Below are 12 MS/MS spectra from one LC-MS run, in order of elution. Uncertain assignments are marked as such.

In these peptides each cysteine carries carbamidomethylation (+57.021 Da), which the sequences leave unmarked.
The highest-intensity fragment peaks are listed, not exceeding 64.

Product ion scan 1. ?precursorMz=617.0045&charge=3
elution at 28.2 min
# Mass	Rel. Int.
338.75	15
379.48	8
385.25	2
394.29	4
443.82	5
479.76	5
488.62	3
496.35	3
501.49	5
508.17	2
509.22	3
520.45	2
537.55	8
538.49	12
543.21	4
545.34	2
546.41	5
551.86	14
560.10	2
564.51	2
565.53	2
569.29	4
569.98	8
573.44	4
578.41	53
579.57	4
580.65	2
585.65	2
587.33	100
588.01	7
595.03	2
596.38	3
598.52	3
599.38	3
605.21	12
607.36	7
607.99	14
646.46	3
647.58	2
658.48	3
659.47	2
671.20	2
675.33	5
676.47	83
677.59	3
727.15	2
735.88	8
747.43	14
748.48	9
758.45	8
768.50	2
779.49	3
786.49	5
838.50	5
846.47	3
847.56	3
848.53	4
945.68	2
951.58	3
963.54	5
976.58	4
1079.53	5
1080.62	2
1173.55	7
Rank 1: QR[+6.0201]PASLVQDTAPAETPR[+6.0201]
Confidence: secure
Competing matches: none
Matched peaks: 338.75 [y6^2], 443.82 [b8^2], 501.49 [b9^2], 537.55 [y10-18^2], 551.86 [b10^2], 578.41 [b11-18^2], 587.33 [b11^2], 658.48 [y6-18], 676.47 [y6], 677.59 [y6 iso1], 735.88 [b14^2], 747.43 [y7], 748.48 [y7 iso1], 758.45 [b7], 786.49 [b15^2], 848.53 [y8], 963.54 [y9]

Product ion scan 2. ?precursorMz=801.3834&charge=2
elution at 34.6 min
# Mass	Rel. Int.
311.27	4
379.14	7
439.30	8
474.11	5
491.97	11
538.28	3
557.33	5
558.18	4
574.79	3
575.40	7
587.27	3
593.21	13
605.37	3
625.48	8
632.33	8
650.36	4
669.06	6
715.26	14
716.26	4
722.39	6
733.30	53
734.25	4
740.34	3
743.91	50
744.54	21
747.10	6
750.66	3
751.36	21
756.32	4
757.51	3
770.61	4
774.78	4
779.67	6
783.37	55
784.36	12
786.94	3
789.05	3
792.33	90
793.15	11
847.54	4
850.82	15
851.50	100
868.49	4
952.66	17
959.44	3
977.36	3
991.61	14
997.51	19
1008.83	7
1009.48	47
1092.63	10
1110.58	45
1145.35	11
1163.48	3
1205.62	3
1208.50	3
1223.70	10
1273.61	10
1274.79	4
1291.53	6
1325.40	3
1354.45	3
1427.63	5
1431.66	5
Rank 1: SCMLTGTPESVQSAK[+6.0201]
Confidence: secure
Competing matches: none
Matched peaks: 311.27 [y3], 379.14 [b3], 439.30 [y4], 538.28 [y5], 575.40 [b5-18], 593.21 [b5], 625.48 [y6], 632.33 [b6-18], 650.36 [b6], 733.30 [b7-18], 734.25 [b7-18 iso1], 751.36 [b7], 792.33 [parent-18^2], 851.50 [y8], 952.66 [y9], 959.44 [b9-18], 977.36 [b9], 991.61 [y10-18], 1009.48 [y10], 1092.63 [y11-18], 1110.58 [y11], 1163.48 [b11], 1205.62 [y12-18], 1223.70 [y12], 1273.61 [b12-18], 1274.79 [b12-18 iso1], 1291.53 [b12], 1431.66 [b14-18]

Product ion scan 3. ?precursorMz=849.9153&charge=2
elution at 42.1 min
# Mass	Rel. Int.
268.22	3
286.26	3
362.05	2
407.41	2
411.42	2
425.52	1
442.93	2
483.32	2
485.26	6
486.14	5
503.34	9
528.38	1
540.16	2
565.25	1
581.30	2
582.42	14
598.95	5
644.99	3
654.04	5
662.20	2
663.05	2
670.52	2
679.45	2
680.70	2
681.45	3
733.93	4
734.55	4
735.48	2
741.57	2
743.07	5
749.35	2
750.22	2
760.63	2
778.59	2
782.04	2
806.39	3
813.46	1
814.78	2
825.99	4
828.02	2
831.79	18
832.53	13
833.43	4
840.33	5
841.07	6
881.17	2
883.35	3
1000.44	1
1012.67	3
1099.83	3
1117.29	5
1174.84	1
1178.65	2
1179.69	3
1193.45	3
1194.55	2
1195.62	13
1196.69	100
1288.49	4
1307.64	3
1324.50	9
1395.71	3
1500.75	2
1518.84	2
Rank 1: MTAAQPSETTVGNMVR[+6.0201]
Confidence: secure
Competing matches: none
Matched peaks: 286.26 [b3-18], 485.26 [b5-18], 503.34 [b5], 582.42 [y5], 598.95 [y11^2], 681.45 [y6], 733.93 [y14^2], 841.07 [parent-18^2], 883.35 [y8], 1012.67 [y9], 1179.69 [y11-17], 1196.69 [y11], 1288.49 [b13], 1307.64 [y12-17], 1324.50 [y12], 1395.71 [y13], 1500.75 [b15-18], 1518.84 [b15]

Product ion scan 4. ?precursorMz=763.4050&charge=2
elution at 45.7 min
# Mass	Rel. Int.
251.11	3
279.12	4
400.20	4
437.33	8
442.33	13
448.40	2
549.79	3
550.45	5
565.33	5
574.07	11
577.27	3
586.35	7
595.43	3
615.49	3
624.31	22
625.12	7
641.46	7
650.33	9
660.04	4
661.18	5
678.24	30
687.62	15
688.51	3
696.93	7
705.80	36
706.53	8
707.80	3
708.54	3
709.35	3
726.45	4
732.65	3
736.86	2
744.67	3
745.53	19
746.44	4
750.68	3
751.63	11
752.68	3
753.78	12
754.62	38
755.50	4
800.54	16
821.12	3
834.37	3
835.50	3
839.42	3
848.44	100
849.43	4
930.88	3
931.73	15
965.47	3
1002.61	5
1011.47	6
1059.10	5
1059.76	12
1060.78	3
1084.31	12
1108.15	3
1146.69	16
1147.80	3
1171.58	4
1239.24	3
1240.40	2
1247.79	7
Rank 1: DYTSGAMLTGELK[+6.0201]K[+6.0201]
Confidence: secure
Competing matches: none
Matched peaks: 251.11 [a2], 279.12 [b2], 574.07 [y11^2], 577.27 [b6-18], 586.35 [y5], 595.43 [b6], 624.31 [y12^2], 687.62 [y6], 688.51 [y6 iso1], 705.80 [y13^2], 726.45 [b7], 754.62 [parent-18^2], 800.54 [y7], 839.42 [b8], 931.73 [y8], 1002.61 [y9], 1059.76 [y10], 1060.78 [y10 iso1], 1146.69 [y11], 1147.80 [y11 iso1], 1247.79 [y12]

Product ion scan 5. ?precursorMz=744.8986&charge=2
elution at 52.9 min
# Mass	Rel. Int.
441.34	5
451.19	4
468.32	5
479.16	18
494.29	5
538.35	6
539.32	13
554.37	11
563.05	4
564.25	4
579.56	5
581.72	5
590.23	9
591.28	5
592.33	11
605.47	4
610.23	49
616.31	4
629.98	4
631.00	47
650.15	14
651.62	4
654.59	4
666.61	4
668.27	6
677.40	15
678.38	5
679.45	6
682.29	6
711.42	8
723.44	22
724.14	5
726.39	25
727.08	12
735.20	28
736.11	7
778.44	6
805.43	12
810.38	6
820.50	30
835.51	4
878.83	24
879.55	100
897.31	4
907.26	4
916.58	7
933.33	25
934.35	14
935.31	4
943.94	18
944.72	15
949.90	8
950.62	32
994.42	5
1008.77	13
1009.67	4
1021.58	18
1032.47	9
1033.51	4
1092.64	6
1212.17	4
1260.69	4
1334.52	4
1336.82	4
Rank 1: DLPAAAAPAGPASFAR[+6.0201]
Confidence: probable
Competing matches: none
Matched peaks: 539.32 [b6], 592.33 [b7-18], 610.23 [b7], 631.00 [y14^2], 679.45 [a8], 711.42 [y7], 778.44 [b9], 835.51 [b10], 879.55 [y9], 950.62 [y10], 1021.58 [y11], 1092.64 [y12], 1260.69 [y14]

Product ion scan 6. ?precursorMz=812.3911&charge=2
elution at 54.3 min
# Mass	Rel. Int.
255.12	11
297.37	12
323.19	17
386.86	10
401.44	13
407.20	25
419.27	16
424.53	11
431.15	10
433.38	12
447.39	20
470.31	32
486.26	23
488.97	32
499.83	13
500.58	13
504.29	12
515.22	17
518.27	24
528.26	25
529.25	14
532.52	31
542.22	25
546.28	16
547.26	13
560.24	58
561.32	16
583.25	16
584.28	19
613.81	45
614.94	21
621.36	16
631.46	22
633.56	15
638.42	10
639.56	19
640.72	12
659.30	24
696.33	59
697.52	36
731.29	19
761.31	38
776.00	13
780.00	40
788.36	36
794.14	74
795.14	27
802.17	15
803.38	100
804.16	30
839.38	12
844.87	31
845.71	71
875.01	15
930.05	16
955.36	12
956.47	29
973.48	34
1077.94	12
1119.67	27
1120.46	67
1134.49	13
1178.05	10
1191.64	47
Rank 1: TPSFAFQGGSNTEFK[+6.0201]
Confidence: probable
Competing matches: none
Matched peaks: 433.38 [b4], 486.26 [b5-18], 504.29 [b5], 731.29 [y6], 788.36 [y7], 803.38 [parent-18^2], 845.71 [y8], 956.47 [y9-17], 973.48 [y9], 1120.46 [y10], 1191.64 [y11]

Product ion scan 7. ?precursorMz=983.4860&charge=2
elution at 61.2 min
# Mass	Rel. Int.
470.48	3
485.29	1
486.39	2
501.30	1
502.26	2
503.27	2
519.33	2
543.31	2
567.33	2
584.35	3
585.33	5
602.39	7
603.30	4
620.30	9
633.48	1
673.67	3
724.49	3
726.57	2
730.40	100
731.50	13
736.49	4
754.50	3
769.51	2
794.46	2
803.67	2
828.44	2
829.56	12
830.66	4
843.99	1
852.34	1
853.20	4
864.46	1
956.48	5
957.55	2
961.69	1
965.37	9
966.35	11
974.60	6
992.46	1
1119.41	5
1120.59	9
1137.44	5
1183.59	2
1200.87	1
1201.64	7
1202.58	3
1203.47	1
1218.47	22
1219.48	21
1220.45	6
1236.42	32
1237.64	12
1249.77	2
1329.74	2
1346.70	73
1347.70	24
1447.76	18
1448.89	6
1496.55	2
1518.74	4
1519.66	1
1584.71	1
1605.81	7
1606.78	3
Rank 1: FNVSATPEQYVPYSTTR[+6.0201]
Confidence: secure
Competing matches: none
Matched peaks: 470.48 [y4], 501.30 [b5-18], 502.26 [b5-17], 519.33 [b5], 602.39 [b6-18], 620.30 [b6], 724.49 [y12^2], 730.40 [y6], 731.50 [y6 iso1], 803.67 [y14^2], 828.44 [b8-18], 829.56 [y7], 830.66 [y7 iso1], 853.20 [y15^2], 956.48 [b9-18], 1119.41 [b10-18], 1120.59 [y9], 1137.44 [b10], 1218.47 [b11-18], 1219.48 [b11-18 iso1], 1236.42 [b11], 1346.70 [y11], 1347.70 [y11 iso1], 1447.76 [y12], 1448.89 [y12 iso1], 1518.74 [y13], 1519.66 [y13 iso1], 1605.81 [y14], 1606.78 [y14 iso1]

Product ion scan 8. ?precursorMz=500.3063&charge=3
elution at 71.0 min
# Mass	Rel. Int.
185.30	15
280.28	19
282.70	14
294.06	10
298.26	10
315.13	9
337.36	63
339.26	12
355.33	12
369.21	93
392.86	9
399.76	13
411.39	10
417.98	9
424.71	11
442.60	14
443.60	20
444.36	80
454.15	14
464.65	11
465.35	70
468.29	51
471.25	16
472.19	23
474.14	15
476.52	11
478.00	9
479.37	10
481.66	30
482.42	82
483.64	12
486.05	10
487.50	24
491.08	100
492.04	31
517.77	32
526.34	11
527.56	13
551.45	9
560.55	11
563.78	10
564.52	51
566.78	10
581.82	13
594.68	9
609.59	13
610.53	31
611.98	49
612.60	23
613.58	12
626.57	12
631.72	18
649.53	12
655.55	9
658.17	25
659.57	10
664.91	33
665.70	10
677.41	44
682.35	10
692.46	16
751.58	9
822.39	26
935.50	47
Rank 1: AVAEQIPLLVQGVR[+6.0201]
Confidence: secure
Competing matches: none
Matched peaks: 280.28 [y2], 337.36 [y3], 355.33 [b7^2], 444.36 [y8^2], 465.35 [y4], 468.29 [b9^2], 517.77 [b10^2], 564.52 [y5], 581.82 [b11^2], 610.53 [b12^2], 664.91 [y12^2], 677.41 [y6], 822.39 [b8], 935.50 [b9]

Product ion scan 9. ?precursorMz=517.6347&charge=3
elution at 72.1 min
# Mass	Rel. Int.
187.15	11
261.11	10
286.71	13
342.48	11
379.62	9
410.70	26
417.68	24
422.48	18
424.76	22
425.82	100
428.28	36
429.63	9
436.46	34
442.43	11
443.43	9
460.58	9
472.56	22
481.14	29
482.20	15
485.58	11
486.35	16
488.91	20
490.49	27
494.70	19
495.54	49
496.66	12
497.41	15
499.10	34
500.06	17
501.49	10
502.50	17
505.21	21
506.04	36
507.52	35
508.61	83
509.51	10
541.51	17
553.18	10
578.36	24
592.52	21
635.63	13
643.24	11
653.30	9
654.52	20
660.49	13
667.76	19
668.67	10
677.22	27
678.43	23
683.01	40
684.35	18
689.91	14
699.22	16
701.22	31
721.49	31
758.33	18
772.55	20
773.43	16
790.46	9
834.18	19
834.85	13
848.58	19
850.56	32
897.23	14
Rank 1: SVGNTIEPVILFQK[+6.0201]
Confidence: favoured
Competing matches: none
Matched peaks: 187.15 [b2], 425.82 [y7^2], 428.28 [y3], 490.49 [y8^2], 506.04 [b10^2], 541.51 [y4], 654.52 [y5 or y11^2], 683.01 [y12^2], 701.22 [b7], 850.56 [y7]

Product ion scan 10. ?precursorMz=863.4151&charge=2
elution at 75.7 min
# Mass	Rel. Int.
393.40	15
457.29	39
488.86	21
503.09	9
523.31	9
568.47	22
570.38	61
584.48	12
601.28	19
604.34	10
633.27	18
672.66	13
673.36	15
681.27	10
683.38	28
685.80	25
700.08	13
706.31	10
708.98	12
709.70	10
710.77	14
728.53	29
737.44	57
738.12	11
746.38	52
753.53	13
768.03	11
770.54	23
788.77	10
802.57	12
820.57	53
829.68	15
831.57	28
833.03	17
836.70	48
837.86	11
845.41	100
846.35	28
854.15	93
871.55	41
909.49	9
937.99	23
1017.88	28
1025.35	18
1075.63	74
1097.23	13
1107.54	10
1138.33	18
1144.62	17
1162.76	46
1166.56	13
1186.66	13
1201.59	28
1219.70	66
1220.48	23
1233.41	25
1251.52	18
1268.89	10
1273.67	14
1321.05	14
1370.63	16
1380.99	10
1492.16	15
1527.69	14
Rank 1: SFGGGTGSGFTSLLM[+15.9949]ER[+6.0201]
Confidence: secure
Competing matches: none
Matched peaks: 457.29 [y3], 570.38 [y4], 633.27 [b8-18], 683.38 [y5], 737.44 [y15-18^2], 746.38 [y15^2], 770.54 [y6], 854.15 [parent-18^2], 871.55 [y7], 1075.63 [y9], 1144.62 [y10-18], 1162.76 [y10], 1219.70 [y11], 1527.69 [b16-18]

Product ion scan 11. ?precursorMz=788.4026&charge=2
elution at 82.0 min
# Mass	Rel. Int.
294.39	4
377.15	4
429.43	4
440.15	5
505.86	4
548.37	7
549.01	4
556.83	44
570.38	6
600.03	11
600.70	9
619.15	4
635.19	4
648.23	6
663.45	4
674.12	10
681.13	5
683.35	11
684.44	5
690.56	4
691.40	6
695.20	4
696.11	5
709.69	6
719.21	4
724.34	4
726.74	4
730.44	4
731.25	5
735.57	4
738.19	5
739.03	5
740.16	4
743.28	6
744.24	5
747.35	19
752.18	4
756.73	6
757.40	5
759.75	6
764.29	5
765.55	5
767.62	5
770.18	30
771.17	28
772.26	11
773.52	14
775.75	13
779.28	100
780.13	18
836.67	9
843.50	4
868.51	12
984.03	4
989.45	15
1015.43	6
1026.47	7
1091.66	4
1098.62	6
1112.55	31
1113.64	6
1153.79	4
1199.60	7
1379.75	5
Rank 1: QTFSPFGQIM[+15.9949]EIR[+6.0201]
Confidence: secure
Competing matches: none
Matched peaks: 377.15 [b3], 556.83 [y9^2], 570.38 [y4], 600.70 [y10^2], 674.12 [y11^2], 683.35 [y5], 684.44 [y5 iso1], 724.34 [y12^2], 747.35 [b7-18], 779.28 [parent-18^2], 868.51 [y7], 989.45 [b9-17], 1015.43 [y8], 1112.55 [y9], 1113.64 [y9 iso1], 1199.60 [y10]

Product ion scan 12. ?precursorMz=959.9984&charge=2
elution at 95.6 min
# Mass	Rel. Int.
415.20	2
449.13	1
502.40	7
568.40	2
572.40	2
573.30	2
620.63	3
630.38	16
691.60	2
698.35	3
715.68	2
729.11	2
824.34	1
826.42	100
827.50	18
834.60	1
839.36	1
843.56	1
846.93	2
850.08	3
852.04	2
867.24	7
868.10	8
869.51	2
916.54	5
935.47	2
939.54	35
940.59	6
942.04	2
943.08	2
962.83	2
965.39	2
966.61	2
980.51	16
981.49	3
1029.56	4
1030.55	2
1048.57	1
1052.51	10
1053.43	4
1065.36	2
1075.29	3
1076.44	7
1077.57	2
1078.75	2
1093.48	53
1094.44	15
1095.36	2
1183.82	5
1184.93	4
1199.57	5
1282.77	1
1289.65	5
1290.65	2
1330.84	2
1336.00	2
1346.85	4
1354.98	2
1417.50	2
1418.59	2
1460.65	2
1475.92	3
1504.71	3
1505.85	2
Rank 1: LAM[+15.9949]QEFMILPVGASSFR[+6.0201]
Confidence: uncertain
Competing matches: LAMQEFM[+15.9949]ILPVGASSFR[+6.0201] (uncertain)
Matched peaks, assuming the first: 502.40 [y4], 573.30 [y5], 630.38 [y6], 826.42 [y8], 827.50 [y8 iso1], 867.24 [b7], 868.10 [y15^2], 939.54 [y9], 940.59 [y9 iso1], 980.51 [b8], 981.49 [b8 iso1], 1052.51 [y10], 1053.43 [y10 iso1], 1076.44 [b9-17], 1077.57 [b9-17 iso1], 1093.48 [b9], 1094.44 [b9 iso1], 1183.82 [y11], 1184.93 [y11 iso1], 1289.65 [b11], 1290.65 [b11 iso1], 1346.85 [b12], 1504.71 [b14], 1505.85 [b14 iso1]

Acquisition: Origin (species): Mus musculus. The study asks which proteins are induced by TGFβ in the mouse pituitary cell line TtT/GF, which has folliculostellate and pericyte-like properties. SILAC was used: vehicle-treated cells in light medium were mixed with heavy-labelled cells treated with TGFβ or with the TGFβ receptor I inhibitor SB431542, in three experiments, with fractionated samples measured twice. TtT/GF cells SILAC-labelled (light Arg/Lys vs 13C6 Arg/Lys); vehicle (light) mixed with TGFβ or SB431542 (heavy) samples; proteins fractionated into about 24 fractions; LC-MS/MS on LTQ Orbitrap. Proteolysis was carried out with trypsin. Instrument used: LTQ Orbitrap. Fragment masses are of low resolution, good to about 0.5 m/z.